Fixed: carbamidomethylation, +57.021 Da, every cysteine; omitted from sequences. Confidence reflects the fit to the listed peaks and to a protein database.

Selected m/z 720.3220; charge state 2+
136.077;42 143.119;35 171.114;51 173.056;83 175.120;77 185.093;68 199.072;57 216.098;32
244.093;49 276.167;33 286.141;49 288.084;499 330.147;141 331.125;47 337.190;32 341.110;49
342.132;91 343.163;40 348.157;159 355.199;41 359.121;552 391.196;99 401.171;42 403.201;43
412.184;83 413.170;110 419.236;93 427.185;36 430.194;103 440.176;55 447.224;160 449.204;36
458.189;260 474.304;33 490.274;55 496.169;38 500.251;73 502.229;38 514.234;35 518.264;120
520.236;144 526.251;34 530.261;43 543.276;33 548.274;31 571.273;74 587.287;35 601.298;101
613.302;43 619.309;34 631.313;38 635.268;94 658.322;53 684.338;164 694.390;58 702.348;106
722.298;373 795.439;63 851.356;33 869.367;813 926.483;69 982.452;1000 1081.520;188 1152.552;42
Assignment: DGDAVLFSDESER
Confidence in the match: 99%
PTMs: none | Chemical formula: C59H90N16O26 | Precursor error: +5.7 ppm | Explained intensity: 66% | Backbone bonds with an ion: 10 of 12 | Protein's organism: Homo sapiens | Neutral mass: 1438.629 Da | Order not fixed by the main ion series: D1-G2, S11-E12
Ions assigned:
int AV-CO 143.119
int AV 171.114
b2 173.056
y1 175.120
int GDA 244.093
int DAV 286.141
b3 288.084
a4 331.125
b4-H2O 341.110
int GDAV 343.163
b4 359.121
y3 391.196
a5 430.194
b5-H2O 440.176
b5 458.189
y4-H2O 502.229
y4 520.236
a6 543.276
b6 571.273
y5 635.268
y6 722.298
y7-H2O 851.356
y7 869.367
y8 982.452
y9 1081.520
y10 1152.552

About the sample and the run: Source species: Homo sapiens. The fragmentation method was HCD.